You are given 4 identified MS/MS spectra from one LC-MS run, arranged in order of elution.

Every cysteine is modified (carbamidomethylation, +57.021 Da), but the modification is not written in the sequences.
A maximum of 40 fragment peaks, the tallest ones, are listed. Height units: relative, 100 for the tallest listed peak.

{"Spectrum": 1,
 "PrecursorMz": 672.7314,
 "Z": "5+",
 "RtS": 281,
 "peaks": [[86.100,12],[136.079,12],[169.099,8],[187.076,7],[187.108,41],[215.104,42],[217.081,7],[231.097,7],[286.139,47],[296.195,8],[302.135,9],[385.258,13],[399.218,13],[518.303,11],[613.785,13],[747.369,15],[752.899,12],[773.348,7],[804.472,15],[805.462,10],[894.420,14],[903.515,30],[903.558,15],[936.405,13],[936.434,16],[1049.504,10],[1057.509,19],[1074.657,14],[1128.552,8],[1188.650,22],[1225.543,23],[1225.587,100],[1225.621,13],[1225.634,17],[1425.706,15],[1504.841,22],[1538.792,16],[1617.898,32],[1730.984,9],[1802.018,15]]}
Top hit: LKEDAESYLGESVTEAVITVPAYFNDSQRK
Confidence: strong
Alternatives: nothing close
Modifications: none; From protein: Chaperone protein DnaK (dnaK, P55994)
Peak assignments: internal TEA at 302.14 | y4 at 518.30 | y6 at 747.37 | b8 at 936.43 | b9 at 1049.50 | y8 at 1057.51 | y9 at 1128.55 | y10 at 1225.59 | y12 at 1425.71 | y13 at 1538.79

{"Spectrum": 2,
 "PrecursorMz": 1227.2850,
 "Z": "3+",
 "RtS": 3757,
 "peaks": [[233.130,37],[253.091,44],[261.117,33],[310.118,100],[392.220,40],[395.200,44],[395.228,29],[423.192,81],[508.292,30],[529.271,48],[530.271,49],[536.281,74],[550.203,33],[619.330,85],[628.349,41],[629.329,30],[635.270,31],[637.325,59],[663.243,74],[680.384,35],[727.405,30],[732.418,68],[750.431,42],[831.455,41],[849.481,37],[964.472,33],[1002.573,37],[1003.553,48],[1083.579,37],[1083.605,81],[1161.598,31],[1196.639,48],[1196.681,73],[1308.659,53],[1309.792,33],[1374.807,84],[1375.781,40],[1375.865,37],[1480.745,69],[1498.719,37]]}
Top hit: DHGLLTIVDNTFATPYCQNPLLLGADIVVHSGTK
Confidence: strong
Alternatives: nothing close
Modifications: only the fixed ones
Peak assignments: b2 at 253.09 | b3 at 310.12 | y4 at 392.22 | a4 at 395.20 | b4 at 423.19 | y5 at 529.27 | b5 at 536.28 | b6-H2O at 619.33 | y6 at 628.35 | b6 at 637.33 | y7 at 727.41 | b7-H2O at 732.42 | b8 at 849.48 | y11 at 1083.58 | b11-H2O at 1161.60 | y12 at 1196.68 | b12-H2O at 1308.66 | b14-H2O at 1480.75

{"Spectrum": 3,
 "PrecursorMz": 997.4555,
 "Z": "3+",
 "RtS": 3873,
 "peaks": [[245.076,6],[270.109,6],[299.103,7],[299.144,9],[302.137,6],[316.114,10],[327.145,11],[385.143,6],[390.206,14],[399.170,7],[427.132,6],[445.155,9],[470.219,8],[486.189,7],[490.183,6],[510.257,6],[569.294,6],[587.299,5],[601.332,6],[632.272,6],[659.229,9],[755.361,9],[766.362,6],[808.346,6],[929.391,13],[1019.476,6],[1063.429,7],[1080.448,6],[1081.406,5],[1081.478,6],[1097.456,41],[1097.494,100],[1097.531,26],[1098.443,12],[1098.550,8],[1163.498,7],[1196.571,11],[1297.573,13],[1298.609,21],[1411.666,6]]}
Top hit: EDAESYLGESVTEAVITVPAYFNDSQR
Confidence: strong
Alternatives: nothing close
Modifications: none; From protein: Chaperone protein DnaK (dnaK, P55994)
Peak assignments: b2 at 245.08 | internal TEA at 302.14 | b3 at 316.11 | y3 at 390.21 | b4 at 445.16 | y6 at 766.36 | b7 at 808.35 | b10-H2O at 1063.43 | y9 at 1097.49 | y10 at 1196.57

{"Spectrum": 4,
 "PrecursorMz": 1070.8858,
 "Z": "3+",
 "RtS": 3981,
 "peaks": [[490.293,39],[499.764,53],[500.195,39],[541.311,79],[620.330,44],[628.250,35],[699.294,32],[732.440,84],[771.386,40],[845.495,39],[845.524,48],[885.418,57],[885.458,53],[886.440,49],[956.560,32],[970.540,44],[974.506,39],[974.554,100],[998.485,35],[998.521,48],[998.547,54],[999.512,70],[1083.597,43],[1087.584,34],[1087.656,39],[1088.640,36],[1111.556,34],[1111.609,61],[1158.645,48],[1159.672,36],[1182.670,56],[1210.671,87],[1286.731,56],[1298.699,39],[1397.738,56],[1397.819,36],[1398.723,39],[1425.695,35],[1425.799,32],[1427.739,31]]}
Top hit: RLGVDTENLLVSQPDTGEQALEILETITR
Confidence: strong
Alternatives: nothing close
Modifications: none; From protein: Protein RecA (recA, P42445)
Peak assignments: y4 at 490.29 | b9^2 at 499.76 | internal PDTGE at 500.20 | b5 at 541.31 | y6 at 732.44 | b7 at 771.39 | y7 at 845.50 | b8 at 885.46 | y8-H2O at 956.56 | y8 at 974.55 | b9 at 998.52 | y9 at 1087.66 | b10 at 1111.61 | b11 at 1210.67 | y11 at 1286.73 | y12-H2O at 1397.74 | y12-NH3 at 1398.72

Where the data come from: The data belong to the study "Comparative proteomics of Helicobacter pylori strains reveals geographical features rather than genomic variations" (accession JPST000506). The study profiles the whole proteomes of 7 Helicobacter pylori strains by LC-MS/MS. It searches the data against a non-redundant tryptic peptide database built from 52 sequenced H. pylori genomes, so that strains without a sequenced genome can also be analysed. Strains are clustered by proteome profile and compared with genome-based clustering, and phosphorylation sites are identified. Sample details: organism: Helicobacter pylori. Enzymatic digestion was performed using trypsin.